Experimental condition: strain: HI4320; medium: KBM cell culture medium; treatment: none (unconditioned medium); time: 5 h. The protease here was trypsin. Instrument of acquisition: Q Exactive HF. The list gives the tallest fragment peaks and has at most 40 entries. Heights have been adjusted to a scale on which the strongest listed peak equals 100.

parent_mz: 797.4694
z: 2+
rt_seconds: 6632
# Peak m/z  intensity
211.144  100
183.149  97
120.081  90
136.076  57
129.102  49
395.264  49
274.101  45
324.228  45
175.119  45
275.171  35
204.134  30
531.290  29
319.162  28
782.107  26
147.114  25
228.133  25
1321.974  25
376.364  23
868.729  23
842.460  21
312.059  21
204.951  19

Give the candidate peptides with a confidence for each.
PLLALQQLSVQQAGK (very high, 99%)

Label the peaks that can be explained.
* 211.14 = b2
* 183.15 = a2
* 129.10 = y1-H2O
* 395.26 = b4
* 324.23 = b3
* 275.17 = y3
* 204.13 = y2
* 531.29 = y5
* 147.11 = y1
* 228.13 = int VQ

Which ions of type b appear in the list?
b2, b3 and b4.

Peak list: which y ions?
y1, y2, y3 and y5.

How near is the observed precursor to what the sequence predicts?
The theoretical m/z is 797.4698, which gives an error of -0.5 ppm.